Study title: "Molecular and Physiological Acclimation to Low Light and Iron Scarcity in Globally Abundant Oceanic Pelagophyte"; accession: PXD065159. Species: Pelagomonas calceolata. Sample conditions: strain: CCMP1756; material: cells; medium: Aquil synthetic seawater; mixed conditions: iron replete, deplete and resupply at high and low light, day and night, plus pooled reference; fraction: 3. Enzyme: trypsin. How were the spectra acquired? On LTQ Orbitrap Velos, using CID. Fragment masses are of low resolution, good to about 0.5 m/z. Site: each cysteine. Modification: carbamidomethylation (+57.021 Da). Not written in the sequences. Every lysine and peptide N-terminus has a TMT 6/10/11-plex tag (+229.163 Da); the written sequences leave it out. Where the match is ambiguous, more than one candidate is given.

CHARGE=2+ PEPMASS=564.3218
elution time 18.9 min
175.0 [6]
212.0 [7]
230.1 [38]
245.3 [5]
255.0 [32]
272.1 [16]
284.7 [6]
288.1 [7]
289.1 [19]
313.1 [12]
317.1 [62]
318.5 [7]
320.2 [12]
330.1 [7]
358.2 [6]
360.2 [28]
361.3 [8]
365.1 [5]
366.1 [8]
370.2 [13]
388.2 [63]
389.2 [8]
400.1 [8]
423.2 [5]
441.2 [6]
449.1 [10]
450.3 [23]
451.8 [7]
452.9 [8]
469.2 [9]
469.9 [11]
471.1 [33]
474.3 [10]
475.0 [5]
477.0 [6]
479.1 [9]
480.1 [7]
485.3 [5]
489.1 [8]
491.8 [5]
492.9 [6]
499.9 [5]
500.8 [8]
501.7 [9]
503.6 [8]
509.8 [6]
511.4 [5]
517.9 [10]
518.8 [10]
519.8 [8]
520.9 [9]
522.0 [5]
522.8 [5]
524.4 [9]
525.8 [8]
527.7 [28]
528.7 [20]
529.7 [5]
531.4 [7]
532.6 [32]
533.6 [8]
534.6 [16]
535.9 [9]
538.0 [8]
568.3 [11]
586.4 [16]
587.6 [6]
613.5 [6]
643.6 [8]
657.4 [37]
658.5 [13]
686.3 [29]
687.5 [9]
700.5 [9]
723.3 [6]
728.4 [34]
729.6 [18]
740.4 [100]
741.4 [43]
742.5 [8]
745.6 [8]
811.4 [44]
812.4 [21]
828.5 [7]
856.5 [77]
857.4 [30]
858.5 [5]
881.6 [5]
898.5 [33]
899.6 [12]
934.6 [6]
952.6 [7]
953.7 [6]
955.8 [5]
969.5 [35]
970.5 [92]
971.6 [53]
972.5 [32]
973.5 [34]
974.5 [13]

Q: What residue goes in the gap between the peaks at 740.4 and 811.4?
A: For a gap of 71.0, the match is alanine (A), with residue mass 71.0.

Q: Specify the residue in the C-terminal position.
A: Arginine, symbol R.

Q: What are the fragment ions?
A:
y1: 175.0
y2: 272.1
a1: 289.1
b1: 317.1
a2: 360.2
b2-H2O: 370.2
b2: 388.2
b2 M+1: 389.2
y3: 400.1
y4: 471.1
b3: 485.3
b4-H2O: 568.3
b4: 586.4
b4 M+1: 587.6
b5: 657.4
b5 M+1: 658.5
y7-NH3: 723.3
b6: 728.4
b6 M+1: 729.6
y7: 740.4
y7 M+1: 741.4
y8: 811.4
y8 M+1: 812.4
b7: 856.5
b7 M+1: 857.4

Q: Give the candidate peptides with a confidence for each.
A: SAPTAAQPR (almost certain, 99%)

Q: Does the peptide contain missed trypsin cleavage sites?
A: Zero missed sites.

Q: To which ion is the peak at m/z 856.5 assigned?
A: What appears at m/z 856.5 is b7, namely the first 7 residues (SAPTAAQ), charge 1+.